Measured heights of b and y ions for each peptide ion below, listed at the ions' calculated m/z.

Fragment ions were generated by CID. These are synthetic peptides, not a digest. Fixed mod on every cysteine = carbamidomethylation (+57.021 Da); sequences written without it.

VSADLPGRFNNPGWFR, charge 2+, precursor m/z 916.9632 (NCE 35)
322.187  1 <y2> / 373.172  1 <b4> / 472.253  1 <b9 2+> / 486.256  1 <b5> / 508.267  1 <y3> / 519.251  1 <y8 2+> / 529.275  1 <b10 2+> / 565.288  1 <y4>
583.309  1 <b6> / 586.296  1 <b11 2+> / 597.302  1 <y9 2+> / 625.812  1 <y10 2+> / 634.823  1 <b12 2+> / 640.330  1 <b7> / 662.341  6 <y5> / 663.333  2 <b13 2+>
674.339  8 <y11 2+> / 730.881  100 <y12 2+> / 776.384  2 <y6> / 788.394  2 <y13 2+> / 796.431  2 <b8> / 823.913  1 <y14 2+> / 829.907  1 <b15 2+> / 867.429  1 <y15 2+>
890.427  2 <y7> / 943.500  1 <b9> / 1037.495  3 <y8> / 1057.542  1 <b10> / 1171.585  4 <b11> / 1193.596  1 <y9> / 1250.618  1 <y10> / 1268.638  1 <b12>
1325.660  1 <b13> / 1347.671  1 <y11> / 1511.739  1 <b14> / 1658.807  2 <b15>

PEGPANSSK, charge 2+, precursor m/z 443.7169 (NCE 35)
147.113  1 <y1> / 218.114  1 <y4 2+> / 227.103  25 <b2> / 234.145  4 <y2> / 284.124  13 <b3> / 302.158  3 <y6 2+> / 321.177  6 <y3> / 330.669  7 <y7 2+>
381.177  17 <b4> / 395.190  8 <y8 2+> / 452.214  6 <b5> / 566.257  6 <b6> / 603.310  16 <y6> / 660.331  100 <y7> / 740.321  5 <b8> / 789.374  13 <y8>

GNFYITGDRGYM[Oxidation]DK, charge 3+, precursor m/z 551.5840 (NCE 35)
172.072  5 <b2> / 205.091  1 <y3 2+> / 262.140  1 <y2> / 315.134  1 <y5 2+> / 319.140  12 <b3> / 393.184  1 <y6 2+> / 409.175  1 <y3> / 450.698  2 <y7 2+>
479.208  14 <y8 2+> / 482.203  6 <b4> / 512.746  2 <b9 2+> / 529.732  36 <y9 2+> / 541.257  3 <b10 2+> / 572.238  1 <y4> / 586.274  63 <y10 2+> / 595.287  4 <b5>
629.260  2 <y5> / 667.806  96 <y11 2+> / 696.306  3 <b12 2+> / 696.335  3 <b6> / 741.340  100 <y12 2+> / 753.357  1 <b7> / 785.361  1 <y6> / 798.362  1 <y13 2+>
868.384  1 <b8> / 900.388  1 <y7> / 1081.506  1 <b10>

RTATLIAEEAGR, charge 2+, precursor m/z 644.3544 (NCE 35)
232.140  2 <y2> / 258.156  3 <b2> / 303.178  66 <y3> / 328.708  3 <b6 2+> / 329.193  4 <b3> / 364.227  5 <b7 2+> / 373.196  2 <y7 2+> / 429.738  4 <y8 2+>
430.241  7 <b4> / 432.220  68 <y4> / 480.261  1 <y9 2+> / 493.269  3 <b9 2+> / 515.780  9 <y10 2+> / 543.325  36 <b5> / 557.299  8 <b11 2+> / 561.263  10 <y5>
566.304  4 <y11 2+> / 632.300  27 <y6> / 656.409  29 <b6> / 727.446  34 <b7> / 745.384  25 <y7> / 856.489  86 <b8> / 858.468  24 <y8> / 959.516  10 <y9>
985.531  100 <b9> / 1030.553  23 <y10> / 1056.568  20 <b10> / 1113.590  45 <b11> / 1131.600  63 <y11>

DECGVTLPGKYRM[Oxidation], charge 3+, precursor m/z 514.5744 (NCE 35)
166.053  1 <y1> / 243.112  1 <y3 2+> / 245.077  16 <b2> / 307.160  1 <y4 2+> / 322.154  1 <y2> / 335.671  1 <y5 2+> / 384.197  9 <y6 2+> / 405.107  13 <b3>
440.739  5 <y7 2+> / 462.129  2 <b4> / 485.218  2 <y3> / 491.263  43 <y8 2+> / 529.253  1 <b10 2+> / 540.797  11 <y9 2+> / 561.197  6 <b5> / 569.308  67 <y10 2+>
610.784  1 <b11 2+> / 613.313  1 <y4> / 649.323  100 <y11 2+> / 662.245  2 <b6> / 670.334  5 <y5> / 688.835  6 <b12 2+> / 713.844  1 <y12 2+> / 767.387  3 <y6>
775.329  1 <b7> / 872.382  1 <b8> / 880.471  1 <y7> / 929.403  1 <b9> / 981.519  1 <y8> / 1057.498  1 <b10> / 1080.587  1 <y9>